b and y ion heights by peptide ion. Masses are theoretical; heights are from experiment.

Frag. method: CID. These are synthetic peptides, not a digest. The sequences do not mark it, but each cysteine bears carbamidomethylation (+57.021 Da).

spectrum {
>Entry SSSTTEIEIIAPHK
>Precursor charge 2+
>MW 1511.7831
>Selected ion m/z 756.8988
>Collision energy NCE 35
No.  m/z  abundance %  assignment
1  262.103  6  b3
2  284.172  15  y2
3  363.151  10  b4
4  381.224  61  y3
5  404.240  1  y7^2
6  452.262  100  y4
7  464.199  1  b5
8  525.303  2  y9^2
9  565.346  45  y5
10  593.241  10  b6
11  626.351  16  y11^2
12  669.867  41  y12^2
13  678.430  37  y6
14  683.846  2  b13^2
15  706.325  11  b7
16  713.383  7  y13^2
17  807.472  64  y7
18  835.368  14  b8
19  920.556  59  y8
20  948.452  27  b9
21  1049.599  32  y9
22  1061.536  49  b10
23  1132.573  32  b11
24  1150.647  23  y10
25  1229.626  2  b12
26  1251.694  18  y11
27  1338.726  3  y12
28  1366.685  18  b13
}

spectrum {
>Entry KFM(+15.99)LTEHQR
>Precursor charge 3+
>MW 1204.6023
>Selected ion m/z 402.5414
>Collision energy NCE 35
No.  m/z  abundance %  assignment
1  138.589  1  b2^2
2  152.092  1  y2^2
3  175.119  9  y1
4  212.107  1  b3^2
5  268.649  2  b4^2
6  285.143  4  y4^2
7  303.178  31  y2
8  335.667  5  y5^2
9  383.694  8  b6^2
10  423.206  3  b3
11  440.236  37  y3
12  452.223  10  b7^2
13  516.253  6  b8^2
14  536.290  5  b4
15  539.261  100  y8^2
16  569.279  17  y4
17  637.338  2  b5
18  670.327  12  y5
19  766.380  6  b6
20  783.411  12  y6
21  903.439  1  b7
22  930.446  1  y7
}

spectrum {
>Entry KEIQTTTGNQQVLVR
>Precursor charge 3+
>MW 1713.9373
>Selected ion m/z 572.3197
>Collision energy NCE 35
No.  m/z  abundance %  assignment
1  175.119  12  y1
2  186.118  1  b3^2
3  194.139  1  y3^2
4  250.147  1  b4^2
5  258.145  3  b2
6  274.187  23  y2
7  307.703  2  y5^2
8  351.195  2  b6^2
9  371.229  18  b3
10  371.732  18  y6^2
11  387.271  60  y3
12  428.754  9  y7^2
13  430.230  3  b8^2
14  457.264  14  y8^2
15  486.340  59  y4
16  487.251  24  b9^2
17  499.287  25  b4
18  507.788  27  y9^2
19  551.280  100  b10^2
20  558.312  24  y10^2
21  600.335  17  b5
22  608.836  25  y11^2
23  614.398  53  y5
24  615.310  60  b11^2
25  664.844  48  b12^2
26  672.865  17  y12^2
27  701.383  12  b6
28  721.386  25  b13^2
29  729.407  13  y13^2
30  742.457  16  y6
31  770.920  18  b14^2
32  793.928  46  y14^2
33  802.430  18  b7
34  856.500  6  y7
35  859.452  7  b8
36  913.521  9  y8
37  973.495  9  b9
38  1014.569  9  y9
39  1101.553  3  b10
40  1115.617  1  y10
41  1216.664  1  y11
42  1229.612  1  b11
43  1441.765  1  b13
}

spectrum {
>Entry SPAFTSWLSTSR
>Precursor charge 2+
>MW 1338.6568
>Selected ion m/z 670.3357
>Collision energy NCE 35
No.  m/z  abundance %  assignment
1  256.129  24  b3
2  262.151  4  y2
3  363.199  18  y3
4  375.201  18  y6^2
5  403.198  24  b4
6  450.231  65  y4
7  469.241  3  y8^2
8  504.245  18  b5
9  542.775  1  y9^2
10  563.315  46  y5
11  578.293  3  y10^2
12  591.277  7  b6
13  626.820  19  y11^2
14  749.394  47  y6
15  777.357  11  b7
16  836.426  70  y7
17  890.441  22  b8
18  937.474  100  y8
19  977.473  6  b9
20  1078.520  1  b10
21  1084.542  37  y9
22  1155.579  20  y10
23  1165.552  1  b11
24  1252.632  1  y11
}

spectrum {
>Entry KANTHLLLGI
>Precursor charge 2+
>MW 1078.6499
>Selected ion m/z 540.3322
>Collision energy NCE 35
No.  m/z  abundance %  assignment
1  189.123  3  y2
2  200.139  1  b2
3  276.648  1  b5^2
4  302.207  10  y3
5  314.182  1  b3
6  333.190  3  b6^2
7  333.221  3  y6^2
8  389.732  23  b7^2
9  415.230  5  b4
10  415.292  5  y4
11  440.766  1  y8^2
12  446.274  100  b8^2
13  474.785  48  b9^2
14  476.285  1  y9^2
15  528.376  3  y5
16  552.289  6  b5
17  665.373  15  b6
18  665.434  15  y6
19  766.482  1  y7
20  778.457  30  b7
21  880.525  1  y8
22  891.541  9  b8
23  948.562  2  b9
24  951.562  3  y9
}

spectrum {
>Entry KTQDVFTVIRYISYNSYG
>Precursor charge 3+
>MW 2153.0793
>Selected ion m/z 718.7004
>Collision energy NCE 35
No.  m/z  abundance %  assignment
1  230.150  1  b2
2  237.121  1  b4^2
3  239.103  4  y2
4  326.135  2  y3
5  358.208  1  b3
6  360.190  2  b6^2
7  440.178  6  y4
8  460.248  1  b8^2
9  473.235  3  b4
10  516.790  2  b9^2
11  561.764  2  y9^2
12  572.304  3  b5
13  594.840  12  b10^2
14  603.241  6  y5
15  618.306  3  y10^2
16  667.841  4  y11^2
17  676.372  8  b11^2
18  690.273  39  y6
19  718.364  1  y12^2
20  719.372  1  b6
21  732.914  100  b12^2
22  776.430  22  b13^2
23  803.357  2  y7
24  820.420  1  b7
25  841.433  4  y14^2
26  857.962  48  b14^2
27  898.946  1  y15^2
28  914.983  33  b15^2
29  919.488  2  b8
30  958.499  69  b16^2
31  966.420  8  y8
32  1013.499  5  y17^2
33  1032.572  1  b9
34  1122.521  1  y9
35  1188.674  1  b10
36  1235.605  1  y10
37  1351.737  1  b11
38  1435.722  1  y12
39  1551.853  1  b13
}

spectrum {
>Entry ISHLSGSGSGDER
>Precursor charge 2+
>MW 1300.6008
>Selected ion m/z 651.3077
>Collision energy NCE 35
No.  m/z  abundance %  assignment
1  201.123  1  b2
2  298.164  1  b6^2
3  304.162  49  y2
4  338.182  32  b3
5  341.680  1  b7^2
6  354.151  1  y7^2
7  370.190  1  b8^2
8  382.662  1  y8^2
9  419.188  1  y3
10  426.178  1  y9^2
11  442.217  1  b10^2
12  451.266  26  b4
13  476.210  3  y4
14  482.720  1  y10^2
15  499.731  1  b11^2
16  538.298  16  b5
17  551.250  100  y11^2
18  563.242  5  y5
19  564.252  1  b12^2
20  595.320  30  b6
21  620.263  16  y6
22  682.352  8  b7
23  707.295  10  y7
24  739.373  3  b8
25  764.317  41  y8
26  826.405  3  b9
27  851.349  100  y9
28  883.427  1  b10
29  964.433  37  y10
30  998.454  40  b11
31  1101.492  2  y11
32  1127.496  2  b12
33  1188.524  1  y12
}

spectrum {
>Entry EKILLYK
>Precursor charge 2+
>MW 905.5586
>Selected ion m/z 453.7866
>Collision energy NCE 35
No.  m/z  abundance %  assignment
1  147.113  15  y1
2  242.660  1  b4^2
3  258.145  5  b2
4  299.202  1  b5^2
5  310.176  47  y2
6  325.218  2  y5^2
7  371.229  9  b3
8  380.734  8  b6^2
9  389.265  45  y6^2
10  423.260  56  y3
11  484.313  4  b4
12  536.344  57  y4
13  597.397  3  b5
14  649.428  100  y5
15  760.460  10  b6
16  777.523  2  y6
}

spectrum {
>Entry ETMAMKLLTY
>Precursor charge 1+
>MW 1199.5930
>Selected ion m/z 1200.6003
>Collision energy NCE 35
No.  m/z  abundance %  assignment
1  362.138  1  b3
2  433.175  4  b4
3  509.297  1  y4
4  564.216  15  b5
5  637.392  10  y5
6  692.311  10  b6
7  768.432  6  y6
8  805.395  63  b7
9  839.470  5  y7
10  918.479  100  b8
11  970.510  3  y8
12  1019.526  76  b9
13  1071.558  4  y9
}

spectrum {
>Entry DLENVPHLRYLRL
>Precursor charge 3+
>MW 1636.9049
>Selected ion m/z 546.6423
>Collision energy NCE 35
No.  m/z  abundance %  assignment
1  201.147  40  y3^2
2  229.118  21  b2
3  288.203  1  y2
4  358.161  8  b3
5  360.729  3  y5^2
6  401.287  1  y3
7  403.196  1  b7^2
8  417.271  5  y6^2
9  459.738  2  b8^2
10  472.204  11  b4
11  485.801  4  y7^2
12  534.327  91  y8^2
13  537.788  2  b9^2
14  564.350  1  y4
15  571.272  22  b5
16  583.861  22  y9^2
17  619.320  1  b10^2
18  640.883  100  y10^2
19  668.325  1  b6
20  675.862  1  b11^2
21  720.452  1  y5
22  753.912  2  b12^2
23  805.384  1  b7
24  833.536  1  y6
25  918.468  1  b8
26  970.594  1  y7
27  1074.569  1  b9
}

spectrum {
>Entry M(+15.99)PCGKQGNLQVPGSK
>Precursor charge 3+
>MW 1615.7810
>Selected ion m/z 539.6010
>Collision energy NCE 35
No.  m/z  abundance %  assignment
1  234.145  3  y2
2  244.147  6  y5^2
3  245.095  14  b2
4  291.166  3  y3
5  295.625  2  b5^2
6  308.177  5  y6^2
7  359.654  6  b6^2
8  364.719  14  y7^2
9  388.165  90  b7^2
10  388.219  90  y4
11  405.126  13  b3
12  421.740  5  y8^2
13  450.251  5  y9^2
14  462.148  19  b4
15  487.287  68  y5
16  501.728  29  b9^2
17  514.280  12  y10^2
18  565.758  15  b10^2
19  578.328  6  y11^2
20  590.242  9  b5
21  606.838  47  y12^2
22  615.292  86  b11^2
23  615.346  86  y6
24  663.818  10  b12^2
25  686.854  100  y13^2
26  692.329  6  b13^2
27  718.301  9  b6
28  728.430  31  y7
29  735.380  60  y14^2
30  735.845  60  b14^2
31  775.323  5  b7
32  842.473  4  y8
33  889.365  4  b8
34  899.495  6  y9
35  1002.450  1  b9
36  1027.553  2  y10
37  1212.670  1  y12
38  1229.577  2  b11
}

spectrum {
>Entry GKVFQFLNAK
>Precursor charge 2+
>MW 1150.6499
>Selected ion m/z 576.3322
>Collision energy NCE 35
No.  m/z  abundance %  assignment
1  186.124  21  b2
2  218.150  6  y2
3  280.663  1  b5^2
4  285.192  24  b3
5  332.193  15  y3
6  354.197  1  b6^2
7  432.261  16  b4
8  434.240  1  y7^2
9  445.277  14  y4
10  467.761  4  b8^2
11  483.774  6  y8^2
12  503.279  9  b9^2
13  547.821  45  y9^2
14  560.319  13  b5
15  592.345  27  y5
16  707.388  7  b6
17  720.404  37  y6
18  820.472  16  b7
19  867.472  100  y7
20  934.515  8  b8
21  966.541  81  y8
22  1005.552  17  b9
23  1094.636  1  y9
}

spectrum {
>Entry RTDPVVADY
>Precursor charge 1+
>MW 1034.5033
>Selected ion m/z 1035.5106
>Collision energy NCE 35
No.  m/z  abundance %  assignment
1  297.108  1  y2
2  368.145  1  y3
3  373.183  67  b3
4  467.214  1  y4
5  470.236  1  b4
6  566.282  1  y5
7  569.304  1  b5
8  663.335  2  y6
9  668.373  3  b6
10  739.410  5  b7
11  778.362  1  y7
12  854.437  100  b8
13  879.409  1  y8
}